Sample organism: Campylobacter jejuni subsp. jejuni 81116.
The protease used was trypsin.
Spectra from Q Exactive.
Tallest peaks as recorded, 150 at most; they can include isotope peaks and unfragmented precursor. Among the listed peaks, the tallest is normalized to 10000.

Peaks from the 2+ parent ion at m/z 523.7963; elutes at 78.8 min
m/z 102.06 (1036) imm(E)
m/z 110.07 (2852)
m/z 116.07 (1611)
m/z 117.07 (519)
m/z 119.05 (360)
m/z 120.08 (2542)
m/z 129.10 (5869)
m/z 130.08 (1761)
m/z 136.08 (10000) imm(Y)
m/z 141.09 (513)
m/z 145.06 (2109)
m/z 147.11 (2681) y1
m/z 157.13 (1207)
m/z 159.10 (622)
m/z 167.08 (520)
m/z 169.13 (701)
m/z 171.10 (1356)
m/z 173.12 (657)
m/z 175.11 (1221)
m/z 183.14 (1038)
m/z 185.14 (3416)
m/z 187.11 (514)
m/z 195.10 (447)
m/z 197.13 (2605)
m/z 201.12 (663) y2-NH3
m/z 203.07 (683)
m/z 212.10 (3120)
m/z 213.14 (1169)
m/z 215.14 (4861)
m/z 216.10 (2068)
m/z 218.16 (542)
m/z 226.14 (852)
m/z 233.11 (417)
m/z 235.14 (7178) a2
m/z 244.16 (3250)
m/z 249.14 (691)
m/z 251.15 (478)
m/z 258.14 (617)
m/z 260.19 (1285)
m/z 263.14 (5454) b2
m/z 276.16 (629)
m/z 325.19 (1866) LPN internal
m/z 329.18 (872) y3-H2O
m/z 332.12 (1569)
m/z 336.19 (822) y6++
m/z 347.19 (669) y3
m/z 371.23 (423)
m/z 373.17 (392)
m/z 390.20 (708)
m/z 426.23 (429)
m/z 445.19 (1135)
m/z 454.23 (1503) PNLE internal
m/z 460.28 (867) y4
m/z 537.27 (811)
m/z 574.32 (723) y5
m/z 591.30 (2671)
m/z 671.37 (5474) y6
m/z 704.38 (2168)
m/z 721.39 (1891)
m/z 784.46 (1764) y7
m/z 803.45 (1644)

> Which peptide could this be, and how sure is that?
VYLPNLEAK, probability 0.98

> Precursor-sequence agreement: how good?
Calc. m/z 523.7977, error -2.6 ppm.